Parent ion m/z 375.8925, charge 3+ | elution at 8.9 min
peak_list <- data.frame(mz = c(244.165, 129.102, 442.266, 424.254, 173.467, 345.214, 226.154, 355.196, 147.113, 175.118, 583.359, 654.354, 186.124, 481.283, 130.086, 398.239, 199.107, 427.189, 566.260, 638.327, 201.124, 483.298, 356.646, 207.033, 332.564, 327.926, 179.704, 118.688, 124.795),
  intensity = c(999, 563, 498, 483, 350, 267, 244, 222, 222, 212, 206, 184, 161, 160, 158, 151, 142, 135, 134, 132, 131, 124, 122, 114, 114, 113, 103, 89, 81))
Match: GKKPTATPTPK - confident, 99%
Formula: C50H88N14O15 | Calculated mass: 1124.6554 Da | Error: +0.3 ppm | Share of listed intensity explained: 62% | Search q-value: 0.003 | Observed mass: 1124.656 Da | Order taken from the database: G1-K2, K3-A6
Peak annotations: 129.102: y1-H2O | 130.086: y1-NH3 | 147.113: y1 | 186.124: b2 | 199.107: int PT | 226.154: y2-H2O | 244.165: y2 | 345.214: y3 | 398.239: int KPTA | 424.254: y4-H2O | 442.266: y4 | 583.359: b6

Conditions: The sample under study is from Schizosaccharomyces japonicus. Experimental condition: material: vegetative cells; genotype: Pab2-TurboID fusion; treatment: bait: Pab2-TurboID proximity labeling; extract: streptavidin enrichment of biotinylated proteins. Protein digestion was performed with trypsin. Run on Orbitrap Fusion, fragmented with HCD.